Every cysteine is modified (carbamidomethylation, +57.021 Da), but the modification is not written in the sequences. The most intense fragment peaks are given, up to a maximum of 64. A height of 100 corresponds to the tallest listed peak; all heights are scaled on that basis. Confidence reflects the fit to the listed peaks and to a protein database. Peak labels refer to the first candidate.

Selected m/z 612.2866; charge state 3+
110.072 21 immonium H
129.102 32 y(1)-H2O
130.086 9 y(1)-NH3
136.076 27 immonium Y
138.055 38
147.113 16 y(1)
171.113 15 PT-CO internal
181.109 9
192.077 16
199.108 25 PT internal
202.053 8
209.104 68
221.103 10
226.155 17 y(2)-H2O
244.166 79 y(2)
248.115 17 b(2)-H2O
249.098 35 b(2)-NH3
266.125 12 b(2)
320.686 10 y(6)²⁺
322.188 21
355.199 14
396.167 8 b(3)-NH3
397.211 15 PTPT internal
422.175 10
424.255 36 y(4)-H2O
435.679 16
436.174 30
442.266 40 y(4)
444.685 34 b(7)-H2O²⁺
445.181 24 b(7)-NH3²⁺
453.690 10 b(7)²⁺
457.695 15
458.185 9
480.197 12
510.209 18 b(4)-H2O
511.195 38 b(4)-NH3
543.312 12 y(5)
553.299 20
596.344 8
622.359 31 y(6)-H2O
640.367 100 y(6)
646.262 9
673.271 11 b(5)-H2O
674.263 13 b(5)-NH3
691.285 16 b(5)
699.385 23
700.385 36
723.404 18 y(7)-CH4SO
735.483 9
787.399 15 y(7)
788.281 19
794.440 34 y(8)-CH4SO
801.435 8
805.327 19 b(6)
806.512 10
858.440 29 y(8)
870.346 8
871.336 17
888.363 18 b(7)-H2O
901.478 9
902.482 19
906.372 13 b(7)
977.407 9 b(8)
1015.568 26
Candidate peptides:
1) QHFDYNTAAM(ox)PTPTPK: 99%
Molecular formula: C81H119N21O26S
Calculated mass: 1833.8356 Da
Mass error: +1.3 ppm

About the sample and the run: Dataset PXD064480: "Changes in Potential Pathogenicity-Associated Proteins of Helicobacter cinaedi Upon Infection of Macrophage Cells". Sample source (organism): Helicobacter cinaedi CCUG 18818 = ATCC BAA-847. Digestion: trypsin. The spectra were recorded on Q Exactive HF.